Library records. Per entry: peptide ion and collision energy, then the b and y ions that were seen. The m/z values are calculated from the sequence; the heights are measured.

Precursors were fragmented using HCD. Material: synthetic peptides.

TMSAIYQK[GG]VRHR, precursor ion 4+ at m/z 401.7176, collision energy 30
BEGIN PEAKS
ion 686.384: 13 [y10++]
ion 642.868: 12 [y9++]
ion 607.349: 37 [y8++]
ion 550.807: 100 [y7++]
ion 504.249: 2 [b5+]
ion 477.250: 2 [b11+++]
ion 469.276: 52 [y6++]
ion 405.246: 21 [y5++]
ion 391.165: 8 [b4+]
ion 367.541: 2 [y7+++]
ion 320.127: 6 [b3+]
ion 313.186: 2 [y6+++]
ion 312.178: 6 [y2+]
ion 284.177: 4 [y4++]
ion 233.095: 14 [b2+]
ion 175.119: 20 [y1+]
END PEAKS

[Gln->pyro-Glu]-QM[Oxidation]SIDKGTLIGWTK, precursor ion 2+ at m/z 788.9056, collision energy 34
BEGIN PEAKS
ion 1318.737: 2 [y12+]
ion 1231.704: 1 [y11+]
ion 1143.571: 5 [b11+]
ion 1118.620: 27 [y10+]
ion 1086.550: 3 [b10+]
ion 1003.594: 19 [y9+]
ion 973.466: 10 [b9+]
ion 875.499: 52 [y8+]
ion 860.382: 7 [b8+]
ion 818.477: 8 [y7+]
ion 759.334: 5 [b7+]
ion 733.390: 1 [y13++]
ion 717.429: 11 [y6+]
ion 702.313: 1 [b6+]
ion 665.329: 1 [b12++]
ion 659.872: 7 [y12++]
ion 616.356: 3 [y11++]
ion 604.345: 25 [y5+]
ion 574.218: 6 [b5+]
ion 559.814: 8 [y10++]
ion 502.300: 13 [y9++]
ion 491.261: 79 [y4+]
ion 459.191: 8 [b4+]
ion 434.240: 24 [y3+]
ion 346.107: 56 [b3+]
ion 259.075: 37 [b2+]
ion 248.160: 100 [y2+]
ion 147.113: 42 [y1+]
END PEAKS

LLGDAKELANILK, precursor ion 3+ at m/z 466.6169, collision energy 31
BEGIN PEAKS
ion 1138.647: 1 [b11+]
ion 1025.563: 6 [b10+]
ion 999.620: 2 [y9+]
ion 928.583: 4 [y8+]
ion 800.488: 28 [y7+]
ion 727.398: 3 [b7+]
ion 671.445: 16 [y6+]
ion 642.880: 58 [y12++]
ion 586.338: 100 [y11++]
ion 558.361: 14 [y5+]
ion 557.827: 7 [y10++]
ion 513.285: 3 [b10++]
ion 500.314: 38 [y9++]
ion 487.324: 6 [y4+]
ion 464.795: 11 [y8++]
ion 399.224: 2 [b4+]
ion 373.281: 4 [y3+]
ion 260.197: 20 [y2+]
ion 227.175: 18 [b2+]
ion 147.113: 20 [y1+]
END PEAKS

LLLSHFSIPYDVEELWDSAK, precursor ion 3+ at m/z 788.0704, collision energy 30
BEGIN PEAKS
ion 1451.669: 17 [y12+]
ion 1385.746: 3 [b12+]
ion 1354.616: 19 [y11+]
ion 1286.678: 33 [b11+]
ion 1191.553: 50 [y10+]
ion 1171.651: 3 [b10+]
ion 1076.526: 33 [y9+]
ion 977.457: 96 [y8+]
ion 911.535: 100 [b8+]
ion 848.415: 61 [y7+]
ion 798.451: 57 [b7+]
ion 726.338: 41 [y12++]
ion 719.372: 51 [y6+]
ion 711.419: 30 [b6+]
ion 643.843: 10 [b11++]
ion 606.288: 80 [y5+]
ion 564.350: 12 [b5+]
ion 504.797: 7 [b9++]
ion 420.209: 44 [y4+]
ion 340.259: 2 [b3+]
ion 305.182: 31 [y3+]
ion 227.175: 20 [b2+]
ion 218.150: 12 [y2+]
ion 147.113: 17 [y1+]
END PEAKS

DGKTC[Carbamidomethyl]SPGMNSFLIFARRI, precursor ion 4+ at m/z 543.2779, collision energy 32
BEGIN PEAKS
ion 804.938: 5 [y14++]
ion 803.335: 21 [b8+]
ion 761.422: 91 [y13++]
ion 712.895: 100 [y12++]
ion 684.384: 36 [y11++]
ion 649.261: 31 [b6+]
ion 618.864: 96 [y10++]
ion 562.229: 11 [b5+]
ion 561.843: 43 [y9++]
ion 536.961: 3 [y14+++]
ion 518.327: 21 [y8++]
ion 507.950: 56 [y13+++]
ion 444.793: 12 [y7++]
ion 402.171: 3 [b8++]
ion 388.250: 5 [y6++]
ion 331.708: 2 [y5++]
ion 325.134: 5 [b6++]
ion 301.151: 4 [b3+]
ion 288.203: 3 [y2+]
ion 281.618: 3 [b5++]
ion 173.056: 3 [b2+]
ion 132.102: 27 [y1+]
END PEAKS

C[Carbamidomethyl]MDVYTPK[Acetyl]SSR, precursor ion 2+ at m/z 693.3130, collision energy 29
BEGIN PEAKS
ion 1225.588: 2 [y10+]
ion 1094.548: 68 [y9+]
ion 979.521: 27 [y8+]
ion 880.452: 100 [y7+]
ion 717.389: 47 [y6+]
ion 616.341: 53 [y5+]
ion 506.174: 14 [b4+]
ion 407.105: 68 [b3+]
ion 349.183: 5 [y3+]
ion 292.078: 21 [b2+]
ion 262.151: 2 [y2+]
ion 175.119: 3 [y1+]
END PEAKS

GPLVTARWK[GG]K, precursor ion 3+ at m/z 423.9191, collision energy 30
BEGIN PEAKS
ion 1002.584: 3 [y7+]
ion 903.516: 36 [y6+]
ion 802.468: 7 [y5+]
ion 731.431: 3 [y4+]
ion 606.864: 4 [y9++]
ion 575.330: 3 [y3+]
ion 558.338: 100 [y8++]
ion 501.796: 95 [y7++]
ion 452.262: 50 [y6++]
ion 401.738: 6 [y5++]
ion 389.251: 6 [y2+]
ion 367.234: 1 [b4+]
ion 268.166: 9 [b3+]
ion 155.081: 44 [b2+]
ion 147.113: 11 [y1+]
END PEAKS

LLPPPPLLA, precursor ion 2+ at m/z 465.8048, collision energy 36
BEGIN PEAKS
ion 728.471: 18 [b7+]
ion 704.434: 30 [y7+]
ion 615.386: 70 [b6+]
ion 607.381: 52 [y6+]
ion 518.334: 80 [b5+]
ion 510.329: 92 [y5+]
ion 421.281: 100 [b4+]
ion 413.276: 18 [y4+]
ion 324.228: 24 [b3+]
ion 227.175: 47 [b2+]
ion 203.139: 89 [y2+]
END PEAKS

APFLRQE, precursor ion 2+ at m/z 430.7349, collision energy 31
BEGIN PEAKS
ion 789.425: 19 [y6+]
ion 692.373: 100 [y5+]
ion 545.304: 53 [y4+]
ion 432.220: 12 [y3+]
ion 395.216: 51 [y6++]
ion 316.166: 2 [b3+]
ion 276.119: 2 [y2+]
ion 169.097: 12 [b2+]
ion 148.060: 2 [y1+]
END PEAKS

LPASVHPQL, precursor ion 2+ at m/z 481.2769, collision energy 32
BEGIN PEAKS
ion 848.462: 26 [y8+]
ion 830.452: 1 [b8+]
ion 751.410: 47 [y7+]
ion 680.373: 25 [y6+]
ion 605.341: 4 [b6+]
ion 593.341: 2 [y5+]
ion 494.272: 7 [y4+]
ion 424.735: 100 [y8++]
ion 415.730: 10 [b8++]
ion 357.213: 50 [y3+]
ion 282.181: 2 [b3+]
ion 260.160: 5 [y2+]
ion 211.144: 8 [b2+]
ion 132.102: 2 [y1+]
END PEAKS